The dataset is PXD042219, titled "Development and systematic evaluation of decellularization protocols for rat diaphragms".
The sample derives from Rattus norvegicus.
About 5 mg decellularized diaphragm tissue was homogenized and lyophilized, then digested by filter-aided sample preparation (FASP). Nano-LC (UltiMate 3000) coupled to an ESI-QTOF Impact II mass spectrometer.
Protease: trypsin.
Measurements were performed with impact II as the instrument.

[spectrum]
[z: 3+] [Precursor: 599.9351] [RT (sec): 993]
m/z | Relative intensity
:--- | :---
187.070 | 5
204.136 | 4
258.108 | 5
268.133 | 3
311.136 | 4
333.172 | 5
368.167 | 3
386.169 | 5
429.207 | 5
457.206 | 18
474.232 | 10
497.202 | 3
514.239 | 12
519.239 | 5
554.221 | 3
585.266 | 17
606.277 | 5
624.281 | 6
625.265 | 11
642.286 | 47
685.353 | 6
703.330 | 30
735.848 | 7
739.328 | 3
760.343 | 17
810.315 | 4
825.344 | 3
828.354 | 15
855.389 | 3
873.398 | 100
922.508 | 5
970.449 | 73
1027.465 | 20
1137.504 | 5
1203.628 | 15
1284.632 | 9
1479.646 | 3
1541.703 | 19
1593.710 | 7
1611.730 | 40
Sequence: GEP[+15.9949]GSAGAQGPP[+15.9949]GPSGEEGK
How sure: 75%
Runners-up: none of these (25%)
Precursor neutral mass: 1796.783 Da
Labelled peaks: 873.398 y9 | 970.449 y10 | 642.286 y14²⁺ | 1611.730 y18 | 703.330 y7 | 1027.465 y11 | 457.206 int P[+15.9949]GSAGA | 760.343 y8 | 828.354 b10 | 514.239 y11²⁺ | 625.265 b8-H2O | 1593.710 y18-H2O | 519.239 y5 | 386.169 int P[+15.9949]GSAG | 258.108 int P[+15.9949]GS | 187.070 b2 | 1137.504 y12-H2O | 606.277 y6 | 333.172 y3 | 204.136 y2 | 855.389 y9-H2O | 497.202 b6-H2O | 554.221 b7-H2O